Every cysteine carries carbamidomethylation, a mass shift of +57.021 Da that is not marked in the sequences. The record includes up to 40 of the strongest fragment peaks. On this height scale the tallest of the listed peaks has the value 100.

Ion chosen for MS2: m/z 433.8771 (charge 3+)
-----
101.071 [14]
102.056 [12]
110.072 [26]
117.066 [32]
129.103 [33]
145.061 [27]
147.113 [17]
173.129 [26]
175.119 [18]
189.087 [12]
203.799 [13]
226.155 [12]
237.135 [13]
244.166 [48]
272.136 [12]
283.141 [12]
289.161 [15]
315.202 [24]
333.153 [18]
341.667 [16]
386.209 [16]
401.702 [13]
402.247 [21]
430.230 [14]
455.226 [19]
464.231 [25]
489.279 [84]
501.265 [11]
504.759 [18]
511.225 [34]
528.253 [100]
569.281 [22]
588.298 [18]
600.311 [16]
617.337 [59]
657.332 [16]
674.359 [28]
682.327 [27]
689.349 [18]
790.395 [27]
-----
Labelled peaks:
mz,ion
102.06,imm(E)
110.07,imm(H)
117.07,a2
129.10,y1-H2O
145.06,b2
147.11,y1
226.16,y2-H2O
244.17,y2
315.20,y3
430.23,y4
455.23,y9-H2O++
464.23,y9++
501.27,y5
504.76,y10-H2O++
569.28,y11-H2O++
588.30,y6
689.35,y7
790.40,y8
Putative peptide: GSEVHTTSADAPK (prob. 99%)
Modified residues: none
Elemental formula: C53H86N16O22
Precursor mass error: -0.6 ppm
Share of listed intensity explained: 41%
Cleavages seen: 10 of 12
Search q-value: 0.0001
Protein: Zinc finger protein 516 (ZNF516, Q92618)
Protein positions: 1131-1143
Organism: Homo sapiens
Apparently also in the isolation window: QRENPGQSLNR (3+, m/z 433.56): y1 175.12, y2 289.16, y3 402.25, y4 489.28, b4 528.25, y5 617.34, y6 674.36, b6 682.33

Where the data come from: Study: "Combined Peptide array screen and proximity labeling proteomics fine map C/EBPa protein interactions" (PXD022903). The biological source of the sample is Homo sapiens. Experimental condition: strain: NB4; material: cells; extract: neutravidin pulldown of biotinylated proteins; method: BioID, label-free DDA, Q Exactive HF-X. Digestion: trypsin. Fragmentation | HCD.